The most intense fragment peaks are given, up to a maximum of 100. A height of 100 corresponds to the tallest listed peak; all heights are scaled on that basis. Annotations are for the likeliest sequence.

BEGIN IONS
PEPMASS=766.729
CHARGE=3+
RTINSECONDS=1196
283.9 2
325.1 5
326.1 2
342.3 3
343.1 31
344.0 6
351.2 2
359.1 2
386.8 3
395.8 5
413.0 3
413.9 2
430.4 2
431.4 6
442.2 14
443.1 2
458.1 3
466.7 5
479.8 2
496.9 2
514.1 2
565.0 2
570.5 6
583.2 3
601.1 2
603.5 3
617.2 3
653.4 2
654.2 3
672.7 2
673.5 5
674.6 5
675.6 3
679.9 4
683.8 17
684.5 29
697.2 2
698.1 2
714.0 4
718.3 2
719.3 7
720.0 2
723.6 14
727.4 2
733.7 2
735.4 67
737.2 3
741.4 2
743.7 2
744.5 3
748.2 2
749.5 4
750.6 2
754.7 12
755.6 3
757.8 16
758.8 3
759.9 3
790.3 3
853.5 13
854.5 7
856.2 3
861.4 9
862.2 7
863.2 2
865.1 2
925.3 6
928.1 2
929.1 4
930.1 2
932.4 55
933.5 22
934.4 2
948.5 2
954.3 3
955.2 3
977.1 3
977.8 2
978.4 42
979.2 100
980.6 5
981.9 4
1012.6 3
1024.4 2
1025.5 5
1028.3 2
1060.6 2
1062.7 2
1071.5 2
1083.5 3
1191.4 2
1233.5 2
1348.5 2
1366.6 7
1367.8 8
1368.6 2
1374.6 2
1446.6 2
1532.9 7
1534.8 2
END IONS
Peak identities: y3 343.1, y4 442.2, y8 853.5, y10 1083.5, y13 1366.6, y13 2+ 683.8, y15 2+ 754.7, b7 861.4, b8 932.4, b13 2+ 723.6, b18 2+ 978.4, y3-H2O 325.1, b14-H2O 2+ 757.8, y4 isotope 443.1, y8 isotope 854.5, b8 isotope 933.5
Call: (+229.16)-EASTTAAAPGEETSPVQVPAR, 0.99
Molecular formula: C94[13C]4H161N26[15N]O36 | Matched intensity: 38% | Bond coverage: 7 of 20 | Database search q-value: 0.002 | From protein: snRNA-activating protein complex subunit 4 (SNAPC4, Q5SXM2) | Species: Homo sapiens | Measured neutral mass: 2297.165 Da | Order not shown by the fragments: E1-A6, P9-E11, E12-T13, S14-Q17, P19-R21

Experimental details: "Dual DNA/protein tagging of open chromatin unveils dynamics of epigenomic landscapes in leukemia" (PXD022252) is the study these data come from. Species: Homo sapiens. Sample conditions: material: nuclear lysate; extract: streptavidin enrichment of biotin-tagged chromatin proteins. The digest was prepared with trypsin. Data were collected with CID fragmentation on LTQ Orbitrap. Fragments were measured at unit resolution, so match them within 0.5 m/z.